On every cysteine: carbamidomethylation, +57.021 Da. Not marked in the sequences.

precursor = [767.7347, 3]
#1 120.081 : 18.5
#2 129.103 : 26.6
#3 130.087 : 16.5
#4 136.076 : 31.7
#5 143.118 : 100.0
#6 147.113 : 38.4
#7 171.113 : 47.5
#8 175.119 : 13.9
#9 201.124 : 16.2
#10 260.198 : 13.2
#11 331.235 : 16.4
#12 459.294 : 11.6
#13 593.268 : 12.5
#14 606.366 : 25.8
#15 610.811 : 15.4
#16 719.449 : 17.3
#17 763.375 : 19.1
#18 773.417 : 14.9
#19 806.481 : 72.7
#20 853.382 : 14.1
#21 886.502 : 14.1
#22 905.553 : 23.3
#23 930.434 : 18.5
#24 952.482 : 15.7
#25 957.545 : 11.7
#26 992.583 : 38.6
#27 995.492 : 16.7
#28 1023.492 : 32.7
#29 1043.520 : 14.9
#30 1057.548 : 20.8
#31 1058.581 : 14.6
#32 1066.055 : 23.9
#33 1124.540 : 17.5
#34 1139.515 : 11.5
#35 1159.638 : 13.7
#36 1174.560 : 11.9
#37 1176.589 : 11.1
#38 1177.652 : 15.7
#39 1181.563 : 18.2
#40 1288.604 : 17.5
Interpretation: AVTGYRDPYTGQSVSLFQALK (firm)
Monoisotopic mass: 2300.1801 Da
Precursor error: +0.9 ppm
Bonds covered: 14 of 20
Protein match: Plectin (PLEC, Q15149)
Position in protein: 3238-3258
Precursor neutral mass: 2300.182 Da
Residues whose order the peaks leave open: A1-V2, T3-D7, P8-Y9
Labelled peaks:
#1 120.081 : 18.5 imm(F)
#2 129.103 : 26.6 y1-H2O
#3 130.087 : 16.5 y1-NH3
#4 136.076 : 31.7 imm(Y)
#5 143.118 : 100.0 a2
#6 147.113 : 38.4 y1
#7 171.113 : 47.5 b2
#8 175.119 : 13.9 ?
#9 201.124 : 16.2 int. VT
#10 260.198 : 13.2 y2
#11 331.235 : 16.4 y3
#12 459.294 : 11.6 y4
#13 593.268 : 12.5 ?
#14 606.366 : 25.8 y5
#15 610.811 : 15.4 ?
#16 719.449 : 17.3 y6
#17 763.375 : 19.1 b7
#18 773.417 : 14.9 ?
#19 806.481 : 72.7 y7
#20 853.382 : 14.1 ?
#21 886.502 : 14.1 ?
#22 905.553 : 23.3 y8
#23 930.434 : 18.5 ?
#24 952.482 : 15.7 ?
#25 957.545 : 11.7 ?
#26 992.583 : 38.6 y9
#27 995.492 : 16.7 a9
#28 1023.492 : 32.7 b9
#29 1043.520 : 14.9 ?
#30 1057.548 : 20.8 ?
#31 1058.581 : 14.6 ?
#32 1066.055 : 23.9 y19++
#33 1124.540 : 17.5 b10
#34 1139.515 : 11.5 ?
#35 1159.638 : 13.7 ?
#36 1174.560 : 11.9 ?
#37 1176.589 : 11.1 ?
#38 1177.652 : 15.7 y11
#39 1181.563 : 18.2 b11
#40 1288.604 : 17.5 ?

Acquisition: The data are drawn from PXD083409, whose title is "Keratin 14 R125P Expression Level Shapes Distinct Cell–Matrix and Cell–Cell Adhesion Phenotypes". Taxon: Homo sapiens. Sample conditions: material: integrin adhesion complexes from keratinocytes; time: 72 h culture; extract: DTBP-crosslinked integrin adhesion complex isolation, in-gel trypsin digestion. Enzyme used for proteolysis: trypsin. Recorded on Q Exactive HF.